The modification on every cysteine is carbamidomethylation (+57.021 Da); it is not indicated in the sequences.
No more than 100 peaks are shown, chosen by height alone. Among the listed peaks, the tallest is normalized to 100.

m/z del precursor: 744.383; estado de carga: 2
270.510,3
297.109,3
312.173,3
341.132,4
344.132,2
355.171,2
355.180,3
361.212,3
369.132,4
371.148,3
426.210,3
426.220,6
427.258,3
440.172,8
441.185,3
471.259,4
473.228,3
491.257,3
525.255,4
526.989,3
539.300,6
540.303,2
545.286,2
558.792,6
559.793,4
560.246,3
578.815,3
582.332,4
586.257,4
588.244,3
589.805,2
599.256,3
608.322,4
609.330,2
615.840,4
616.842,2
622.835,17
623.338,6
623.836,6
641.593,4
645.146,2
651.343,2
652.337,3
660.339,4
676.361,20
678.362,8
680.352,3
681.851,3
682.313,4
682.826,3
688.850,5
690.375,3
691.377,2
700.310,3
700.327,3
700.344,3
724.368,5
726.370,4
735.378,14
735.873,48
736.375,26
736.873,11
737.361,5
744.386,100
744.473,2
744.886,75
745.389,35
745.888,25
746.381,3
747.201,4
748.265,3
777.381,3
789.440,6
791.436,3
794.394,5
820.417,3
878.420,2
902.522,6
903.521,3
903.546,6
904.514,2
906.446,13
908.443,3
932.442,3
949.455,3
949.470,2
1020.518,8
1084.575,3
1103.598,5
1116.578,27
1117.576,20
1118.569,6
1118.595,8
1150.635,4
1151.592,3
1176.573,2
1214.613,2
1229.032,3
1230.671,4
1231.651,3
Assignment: QEGAAELIHLNHR (prob. 99%)
Mods: none
Share of listed intensity explained: 58%
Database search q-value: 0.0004
Precursor neutral mass: 1486.751 Da
Specificity: one end was not made by the enzyme
Stretches of unproven order: G3-E6, H12-R13
Identified fragments: 312.173 y2, 369.132 b4-NH3, 426.220 y3, 440.172 b5-NH3, 539.300 y4, 540.303 y4 M+1, 578.815 y10-NH3++, 586.257 b6, 615.840 y11++, 676.361 y5, 680.352 y12++, 682.313 b7-NH3, 735.378 precursor-H2O++, 735.873 precursor-NH3++, 736.375 precursor-NH3++ M+1, 736.873 precursor-NH3++ M+2, 744.386 precursor++, 744.886 precursor++ M+1, 745.389 precursor++ M+2, 745.888 precursor++ M+3, 789.440 y6, 794.394 b8-H2O, 902.522 y7, 903.521 y7 M+1, 932.442 b9-NH3, 949.470 b9, 1084.575 y9-H2O, 1176.573 b11, 1230.671 y11

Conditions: Sample conditions: organism: Macaca fascicularis; material: sperm. Proteolysis: trypsin. The experiment used timsTOF Pro as its mass spectrometer.